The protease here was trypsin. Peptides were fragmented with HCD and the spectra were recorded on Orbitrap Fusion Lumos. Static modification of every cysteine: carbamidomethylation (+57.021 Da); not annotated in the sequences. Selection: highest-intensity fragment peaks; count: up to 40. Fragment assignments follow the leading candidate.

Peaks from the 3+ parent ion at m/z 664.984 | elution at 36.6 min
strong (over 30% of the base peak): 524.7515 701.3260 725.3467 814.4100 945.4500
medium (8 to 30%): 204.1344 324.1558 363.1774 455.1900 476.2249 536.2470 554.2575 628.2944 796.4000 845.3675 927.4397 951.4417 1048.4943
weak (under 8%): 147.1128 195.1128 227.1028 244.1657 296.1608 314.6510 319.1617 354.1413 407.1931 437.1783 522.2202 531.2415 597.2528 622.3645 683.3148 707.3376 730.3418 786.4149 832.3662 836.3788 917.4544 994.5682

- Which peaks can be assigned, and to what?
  {"524.75": "y_10++", "725.35": "y_7", "814.41": "b_7", "701.33": "b_6", "945.45": "b_8", "951.44": "y_9", "1048.49": "y_10", "324.16": "int PPE", "363.18": "y_7++", "628.29": "y_6", "554.26": "b_5", "204.13": "y_2", "536.25": "b_5-H2O", "796.40": "b_7-H2O", "927.44": "b_8-H2O", "476.22": "y_9++", "455.19": "b_4", "227.10": "int PE", "522.22": "int PPPDD", "319.16": "y_3", "531.24": "y_5", "707.34": "y_7-H2O", "683.31": "b_6-H2O", "836.38": "y_8-H2O", "786.41": "a_7", "195.11": "int PP", "917.45": "a_8", "437.18": "b_4-H2O", "407.19": "int PPPD", "147.11": "y_1", "314.65": "y_6++", "354.14": "b_3"}

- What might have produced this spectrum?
  SEHTVFIMPPEPPPDDGK, 0.99

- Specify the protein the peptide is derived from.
  DENN domain-containing protein 4C (DENND4C, Q5VZ89, Homo sapiens), residues 683 to 700.

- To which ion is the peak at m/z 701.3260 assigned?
  That's b_6 at m/z 701.3260, in other words the first 6 residues (SEHTVF), charge 1+.

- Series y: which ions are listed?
  y1, y2, y3, y5, y6, y7, y9 and y10.

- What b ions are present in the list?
  b3, b4, b5, b6, b7 and b8.